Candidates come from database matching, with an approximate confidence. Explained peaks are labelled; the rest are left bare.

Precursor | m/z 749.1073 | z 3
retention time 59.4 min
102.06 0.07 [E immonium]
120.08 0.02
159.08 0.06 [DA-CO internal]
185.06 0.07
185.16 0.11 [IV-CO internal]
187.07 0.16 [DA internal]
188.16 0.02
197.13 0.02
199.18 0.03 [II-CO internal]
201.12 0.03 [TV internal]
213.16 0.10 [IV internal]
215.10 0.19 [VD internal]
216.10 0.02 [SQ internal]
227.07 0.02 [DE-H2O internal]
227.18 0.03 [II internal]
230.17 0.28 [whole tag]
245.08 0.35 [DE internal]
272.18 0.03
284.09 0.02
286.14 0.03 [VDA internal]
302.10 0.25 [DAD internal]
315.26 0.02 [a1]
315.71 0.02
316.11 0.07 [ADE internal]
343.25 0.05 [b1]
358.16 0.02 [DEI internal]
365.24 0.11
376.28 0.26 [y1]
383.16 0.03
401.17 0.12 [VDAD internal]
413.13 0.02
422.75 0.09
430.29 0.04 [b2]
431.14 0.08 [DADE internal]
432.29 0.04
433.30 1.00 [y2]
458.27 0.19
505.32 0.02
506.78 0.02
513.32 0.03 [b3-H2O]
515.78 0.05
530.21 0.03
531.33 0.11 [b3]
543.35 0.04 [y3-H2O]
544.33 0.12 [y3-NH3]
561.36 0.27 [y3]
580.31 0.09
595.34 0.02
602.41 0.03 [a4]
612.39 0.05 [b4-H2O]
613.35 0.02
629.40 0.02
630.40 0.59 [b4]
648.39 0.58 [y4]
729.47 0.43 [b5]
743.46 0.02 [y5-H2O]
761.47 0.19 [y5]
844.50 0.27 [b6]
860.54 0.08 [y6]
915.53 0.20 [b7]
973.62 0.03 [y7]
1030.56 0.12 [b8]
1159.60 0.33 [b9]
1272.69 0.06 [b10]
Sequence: [+229.1629]-LSTVVDADEIIVLSQGK[+229.1629]
Probability: 99%
PTMs: a TMT 6/10/11-plex tag on the N-terminus and a TMT 6/10/11-plex tag on K17
Elemental formula: C94[13C]8H175N21[15N]2O32
Calculated monoisotopic mass: 2244.2983 Da
Error: +0.8 ppm
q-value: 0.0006
Precursor neutral mass: 2244.300 Da

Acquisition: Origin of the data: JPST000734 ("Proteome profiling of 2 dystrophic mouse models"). Species of origin: Mus musculus. Sample conditions: strain: C57BL/6 background; material: tibialis anterior muscle; health: mixed: healthy and Duchenne muscular dystrophy models; time: 16 weeks of age; multiplexed genotypes: wild type, mdx, mdx52 (3 mice each); fraction: IEF fraction 22. Proteolysis was carried out with trypsin. Run on Q Exactive, fragmented with HCD.